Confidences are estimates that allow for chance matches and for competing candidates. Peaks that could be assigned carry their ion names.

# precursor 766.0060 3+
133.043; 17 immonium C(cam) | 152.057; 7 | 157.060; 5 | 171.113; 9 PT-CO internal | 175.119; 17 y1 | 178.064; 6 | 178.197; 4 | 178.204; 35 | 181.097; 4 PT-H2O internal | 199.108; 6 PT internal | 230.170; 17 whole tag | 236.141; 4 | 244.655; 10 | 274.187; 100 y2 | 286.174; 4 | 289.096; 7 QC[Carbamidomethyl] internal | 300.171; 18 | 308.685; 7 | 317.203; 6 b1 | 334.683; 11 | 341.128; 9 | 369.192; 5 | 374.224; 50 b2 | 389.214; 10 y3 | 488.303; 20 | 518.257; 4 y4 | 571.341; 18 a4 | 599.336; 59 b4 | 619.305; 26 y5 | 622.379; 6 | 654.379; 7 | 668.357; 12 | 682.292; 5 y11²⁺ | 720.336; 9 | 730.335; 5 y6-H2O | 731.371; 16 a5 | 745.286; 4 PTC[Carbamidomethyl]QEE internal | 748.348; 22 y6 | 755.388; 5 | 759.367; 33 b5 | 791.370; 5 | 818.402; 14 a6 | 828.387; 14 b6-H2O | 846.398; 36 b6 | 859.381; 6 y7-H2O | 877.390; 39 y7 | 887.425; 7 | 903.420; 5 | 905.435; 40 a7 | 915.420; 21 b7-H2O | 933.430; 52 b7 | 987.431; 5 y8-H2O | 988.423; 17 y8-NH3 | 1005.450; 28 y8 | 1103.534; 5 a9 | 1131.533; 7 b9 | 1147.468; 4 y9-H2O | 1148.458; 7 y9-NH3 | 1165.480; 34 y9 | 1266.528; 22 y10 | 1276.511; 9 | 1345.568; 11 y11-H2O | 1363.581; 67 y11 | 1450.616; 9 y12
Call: [TMT6plex]-SGPQC[Carbamidomethyl]SSPTC[Carbamidomethyl]QEETEDVR
Chance of being right: 0.99
Mods: a TMT 6/10/11-plex tag on the N-terminus, carbamidomethylation on C5 and carbamidomethylation on C10; Elemental formula: C87[13C]4H147N26[15N]O38S2; Monoisotopic mass: 2294.9946 Da; Mass error: +0.7 ppm; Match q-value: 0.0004; Protein: Palmdelphin (Palmd, Q9JHU2); Species: Mus musculus; Measured neutral mass: 2294.996 Da; Order not shown by the fragments: P3-Q4

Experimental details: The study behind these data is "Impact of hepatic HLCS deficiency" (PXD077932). The material is from Mus musculus. Peptides were generated by digestion with trypsin. Spectra were recorded on Orbitrap Fusion Lumos using HCD fragmentation.